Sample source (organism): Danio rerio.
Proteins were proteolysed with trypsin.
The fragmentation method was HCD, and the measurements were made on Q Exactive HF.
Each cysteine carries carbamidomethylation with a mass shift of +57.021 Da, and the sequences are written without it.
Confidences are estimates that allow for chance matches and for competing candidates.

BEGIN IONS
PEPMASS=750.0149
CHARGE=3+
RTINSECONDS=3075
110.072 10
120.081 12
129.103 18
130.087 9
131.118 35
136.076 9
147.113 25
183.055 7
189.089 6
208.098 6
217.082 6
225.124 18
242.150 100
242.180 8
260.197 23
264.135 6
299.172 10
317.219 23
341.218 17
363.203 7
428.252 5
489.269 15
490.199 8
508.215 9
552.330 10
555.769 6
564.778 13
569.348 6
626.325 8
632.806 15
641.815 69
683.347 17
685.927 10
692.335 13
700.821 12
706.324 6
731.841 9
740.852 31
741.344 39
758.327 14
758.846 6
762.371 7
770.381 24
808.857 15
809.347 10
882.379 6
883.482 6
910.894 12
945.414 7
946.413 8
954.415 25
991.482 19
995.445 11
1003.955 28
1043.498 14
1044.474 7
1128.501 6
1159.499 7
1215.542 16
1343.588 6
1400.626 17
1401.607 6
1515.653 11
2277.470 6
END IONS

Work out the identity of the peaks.
- y1 +K, 147.113
- y2 +L, 260.197
- y4 +ND, 489.269
- y5 +H, 626.325
- y6 +G, 683.347
- y7 +S, 770.381
- y9 +CL, 1043.498
- y11 +GD, 1215.542
- y13 +GA, 1343.588
- y14 +G, 1400.626
- y14 2+, 700.821
- y15 +D, 1515.653
- y15 2+, 758.327
- y16 2+ +T, 808.857
- y17 2+ +F, 882.379
- y18 2+ +G, 910.894
- y19 2+ +S, 954.415
- y20 2+ +V, 1003.955
- b2 +LQ, 242.150
- b3 +V, 341.218
- b4 +S, 428.252
- y1-H2O, 129.103
- y1-NH3, 130.087
- y20-NH3 2+, 995.445
- b2-NH3, 225.124
- TD-CO internal, 189.089
- TD internal, 217.082
- immonium H, 110.072
- immonium F, 120.081

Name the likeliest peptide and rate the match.
* LQVSGFTDGGAGDCLSGHNDLK 0.99

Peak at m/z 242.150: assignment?
The ion at m/z 242.150 is b2, corresponding to the first 2 residues (LQ), charge 1+.

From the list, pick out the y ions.
y1, y2, y4, y5, y6, y7, y9, y11, y13, y14, y15, y16, y17, y18, y19 and y20.

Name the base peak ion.
m/z: 242.150 | Ion: b2 | Description: the first 2 residues (LQ), charge 1+

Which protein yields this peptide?
Microfibril-associated glycoprotein 4-like isoform X1 (mfap4.5, A0AC58I5B7), residues 151 to 172.